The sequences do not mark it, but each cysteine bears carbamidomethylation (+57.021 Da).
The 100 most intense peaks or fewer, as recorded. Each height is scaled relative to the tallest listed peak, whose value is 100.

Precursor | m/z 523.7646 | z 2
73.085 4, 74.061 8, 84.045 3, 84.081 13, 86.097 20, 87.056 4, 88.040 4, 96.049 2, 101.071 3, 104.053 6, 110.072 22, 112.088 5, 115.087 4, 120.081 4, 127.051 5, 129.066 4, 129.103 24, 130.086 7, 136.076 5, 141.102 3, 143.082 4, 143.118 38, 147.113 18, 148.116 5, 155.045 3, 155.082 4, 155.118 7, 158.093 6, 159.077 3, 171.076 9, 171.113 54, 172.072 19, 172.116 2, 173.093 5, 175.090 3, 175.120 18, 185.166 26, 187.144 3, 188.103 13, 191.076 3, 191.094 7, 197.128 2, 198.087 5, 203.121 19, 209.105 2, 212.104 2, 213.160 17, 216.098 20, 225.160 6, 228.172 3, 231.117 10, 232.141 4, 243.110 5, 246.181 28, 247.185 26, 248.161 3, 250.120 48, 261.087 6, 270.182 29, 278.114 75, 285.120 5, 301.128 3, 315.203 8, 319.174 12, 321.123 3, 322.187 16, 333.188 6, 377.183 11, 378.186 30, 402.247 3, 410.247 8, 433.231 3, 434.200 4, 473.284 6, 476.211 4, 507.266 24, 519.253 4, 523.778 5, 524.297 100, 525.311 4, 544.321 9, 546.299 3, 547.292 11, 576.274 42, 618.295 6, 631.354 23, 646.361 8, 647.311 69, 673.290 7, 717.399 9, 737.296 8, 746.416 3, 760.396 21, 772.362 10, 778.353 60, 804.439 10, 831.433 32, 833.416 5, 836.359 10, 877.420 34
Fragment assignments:
74.06	imm. T
84.05	imm. E-H2O
86.10	imm. L/I
87.06	a1
112.09	imm. R-NH3
158.09	y1-NH3
175.12	y1
188.10	a2
198.09	b2-H2O
216.10	b2
232.14	y2
402.25	y4
473.28	y5
544.32	y6
631.35	y7
760.40	y8
831.43	y9
ID: NTAESAALGGR
Confidence in the match: very high
Also possible: none
Mods: none
Elemental formula: C41H71N15O17
Calculated mass: 1045.5152 Da
Precursor mass error: -0.6 ppm
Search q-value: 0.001
Protein match: YtxH domain-containing protein (SRIMR7_27935, A0ABY3Z762)
Measured neutral mass: 1045.515 Da
Residues the ladder does not order: N1-T2, L8-G9

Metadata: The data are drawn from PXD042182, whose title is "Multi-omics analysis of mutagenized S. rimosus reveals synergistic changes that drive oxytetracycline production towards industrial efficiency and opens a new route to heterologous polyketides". Source species: Streptomyces rimosus subsp. rimosus. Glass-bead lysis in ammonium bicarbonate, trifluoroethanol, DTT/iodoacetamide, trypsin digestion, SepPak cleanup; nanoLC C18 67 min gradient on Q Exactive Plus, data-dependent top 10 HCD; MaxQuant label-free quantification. The sample: material: cells. Proteolysis: trypsin. Fragments with a clear isotope pattern were recalculated as singly charged ions.